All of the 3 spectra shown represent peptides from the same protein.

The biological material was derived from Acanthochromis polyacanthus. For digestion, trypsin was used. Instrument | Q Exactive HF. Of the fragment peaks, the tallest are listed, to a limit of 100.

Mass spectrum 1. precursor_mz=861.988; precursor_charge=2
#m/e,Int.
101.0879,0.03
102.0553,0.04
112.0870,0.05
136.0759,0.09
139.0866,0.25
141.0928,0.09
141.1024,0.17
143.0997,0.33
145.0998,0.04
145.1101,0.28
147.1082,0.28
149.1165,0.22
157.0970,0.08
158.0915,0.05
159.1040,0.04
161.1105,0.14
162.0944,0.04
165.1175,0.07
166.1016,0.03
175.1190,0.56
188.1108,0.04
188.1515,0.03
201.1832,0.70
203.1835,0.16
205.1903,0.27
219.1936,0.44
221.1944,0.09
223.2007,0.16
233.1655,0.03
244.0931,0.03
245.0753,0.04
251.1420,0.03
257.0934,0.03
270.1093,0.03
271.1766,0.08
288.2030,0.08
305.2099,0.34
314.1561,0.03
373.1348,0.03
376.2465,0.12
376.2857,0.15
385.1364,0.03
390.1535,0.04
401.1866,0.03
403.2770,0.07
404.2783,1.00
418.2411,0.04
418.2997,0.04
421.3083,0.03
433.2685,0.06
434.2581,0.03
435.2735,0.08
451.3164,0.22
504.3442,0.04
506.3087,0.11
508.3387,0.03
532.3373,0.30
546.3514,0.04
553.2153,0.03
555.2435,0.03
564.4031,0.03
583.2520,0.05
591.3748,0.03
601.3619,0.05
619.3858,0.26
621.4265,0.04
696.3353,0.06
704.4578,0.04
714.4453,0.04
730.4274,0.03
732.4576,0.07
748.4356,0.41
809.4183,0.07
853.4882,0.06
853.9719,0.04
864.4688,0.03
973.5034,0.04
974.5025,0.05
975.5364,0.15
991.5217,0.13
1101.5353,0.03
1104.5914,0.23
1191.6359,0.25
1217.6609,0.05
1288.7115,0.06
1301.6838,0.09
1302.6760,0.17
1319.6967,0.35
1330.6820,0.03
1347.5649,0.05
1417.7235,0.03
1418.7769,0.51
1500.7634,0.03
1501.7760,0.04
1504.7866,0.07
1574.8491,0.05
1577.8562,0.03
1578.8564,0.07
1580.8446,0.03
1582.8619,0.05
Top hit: (+304.21)-VQSLQDEIAFIR [firm, 99%]
Assigned peaks:
b1 404.2783
y1 175.1190
y6 748.4356
y11 1319.6967
b2 532.3373
y5 619.3858
y10 1191.6359
b7 1104.5914
y11-NH3 1302.6760
b6 975.5364
a1 376.2857
y8 991.5217
y4 506.3087
y11-H2O 1301.6838
y2 288.2030
y3 435.2735
y2-NH3 271.1766
b4 732.4576
b9 1288.7115
prec-NH3++ 853.4882
b3-H2O 601.3619
y8-NH3 974.5025
y1-NH3 158.0915
b8 1217.6609
imm(R-NH3) 112.0870
y8-H2O 973.5034
b4-H2O 714.4453
a2 504.3442
imm(E) 102.0553
y3-NH3 418.2411
a4 704.4578
internal DE 245.0753
internal QD 244.0931
internal QDE 373.1348
y6-H2O 730.4274
a3 591.3748

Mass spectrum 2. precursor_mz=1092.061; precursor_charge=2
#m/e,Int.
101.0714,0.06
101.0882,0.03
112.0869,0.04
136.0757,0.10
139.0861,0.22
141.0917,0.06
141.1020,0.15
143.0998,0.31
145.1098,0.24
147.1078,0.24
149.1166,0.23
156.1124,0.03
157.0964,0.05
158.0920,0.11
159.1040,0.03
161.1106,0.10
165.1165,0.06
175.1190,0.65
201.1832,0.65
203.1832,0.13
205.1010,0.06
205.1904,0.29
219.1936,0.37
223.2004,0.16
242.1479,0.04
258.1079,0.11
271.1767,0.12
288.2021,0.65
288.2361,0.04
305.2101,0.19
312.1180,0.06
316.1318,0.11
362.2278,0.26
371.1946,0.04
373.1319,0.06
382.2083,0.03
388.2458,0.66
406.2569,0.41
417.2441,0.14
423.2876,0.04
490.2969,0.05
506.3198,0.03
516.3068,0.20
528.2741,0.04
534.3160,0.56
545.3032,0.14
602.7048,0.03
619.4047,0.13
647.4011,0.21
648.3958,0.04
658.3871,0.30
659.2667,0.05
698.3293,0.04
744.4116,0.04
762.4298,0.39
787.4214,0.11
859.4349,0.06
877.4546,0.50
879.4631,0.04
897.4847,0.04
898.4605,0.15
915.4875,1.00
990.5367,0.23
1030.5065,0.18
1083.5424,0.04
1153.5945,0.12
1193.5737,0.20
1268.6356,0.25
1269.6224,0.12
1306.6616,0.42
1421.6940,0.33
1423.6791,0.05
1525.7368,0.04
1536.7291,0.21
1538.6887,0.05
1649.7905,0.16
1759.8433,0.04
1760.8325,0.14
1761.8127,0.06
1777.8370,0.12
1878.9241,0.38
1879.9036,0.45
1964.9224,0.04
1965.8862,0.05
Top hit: (+304.21)-TQLDDLYDQELQELR [firm, 99%]
Assigned peaks:
y7 915.4875
y1 175.1190
y2 288.2021
b2 534.3160
b5 877.4546
y10 1306.6616
b1 406.2569
b4 762.4298
y11 1421.6940
y5 658.3871
b8 1268.6356
b6 990.5367
y12 1536.7291
b3 647.4011
b2-H2O 516.3068
y9 1193.5737
tag ion 305.2101
y8 1030.5065
y13 1649.7905
y7-NH3 898.4605
y3 417.2441
y4 545.3032
y14-NH3 1760.8325
a3 619.4047
y14 1777.8370
y2-NH3 271.1767
b7 1153.5945
y1-NH3 158.0920
internal QE 258.1079
y6 787.4214
imm(Y) 136.0757
b5-H2O 859.4349
internal DQE 373.1319
imm(Q) 101.0714
imm(R-NH3) 112.0869
y4-NH3 528.2741
prec-NH3++ 1083.5424
b4-H2O 744.4116
y14-H2O 1759.8433
internal QL 242.1479
y7-H2O 897.4847
b10 1525.7368
internal QEL 371.1946
a2 506.3198

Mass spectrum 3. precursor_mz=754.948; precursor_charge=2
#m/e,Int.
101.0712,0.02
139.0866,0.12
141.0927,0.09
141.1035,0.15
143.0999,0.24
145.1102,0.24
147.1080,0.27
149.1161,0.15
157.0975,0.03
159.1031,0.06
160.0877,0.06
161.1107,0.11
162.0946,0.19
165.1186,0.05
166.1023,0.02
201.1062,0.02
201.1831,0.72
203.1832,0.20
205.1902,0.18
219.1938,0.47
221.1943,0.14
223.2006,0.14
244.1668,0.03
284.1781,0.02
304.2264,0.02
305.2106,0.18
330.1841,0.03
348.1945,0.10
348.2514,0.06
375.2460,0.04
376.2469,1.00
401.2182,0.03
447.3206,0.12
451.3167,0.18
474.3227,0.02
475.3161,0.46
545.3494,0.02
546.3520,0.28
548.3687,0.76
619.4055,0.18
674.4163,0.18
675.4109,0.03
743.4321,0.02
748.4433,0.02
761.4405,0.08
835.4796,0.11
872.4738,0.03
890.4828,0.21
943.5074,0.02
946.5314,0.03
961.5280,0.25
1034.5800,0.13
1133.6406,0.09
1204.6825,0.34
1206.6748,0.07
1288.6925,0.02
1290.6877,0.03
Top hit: (+304.21)-AVAQSEAPK(+304.21) [firm, 99%]
Assigned peaks:
b1 376.2469
y2 548.3687
b2 475.3161
b3 546.3520
b7 961.5280
b6 890.4828
y1 451.3167
tag ion 305.2106
y3 619.4055
b4 674.4163
y7 1034.5800
a2 447.3206
y5 835.4796
y8 1133.6406
b5 761.4405
a1 348.2514
b6-H2O 872.4738
y4 748.4433
b7-H2O 943.5074
b5-H2O 743.4321
imm(Q) 101.0712

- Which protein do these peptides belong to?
  Neurofilament medium chain a (A0A3Q1HS12).

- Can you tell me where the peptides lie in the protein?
  TQLDDLYDQELQELR (137-151), VQSLQDEIAFIR (217-228), AVAQSEAPK (673-681).

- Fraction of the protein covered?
  Of the 908 residues in the protein, the peptides cover 36, or 4%.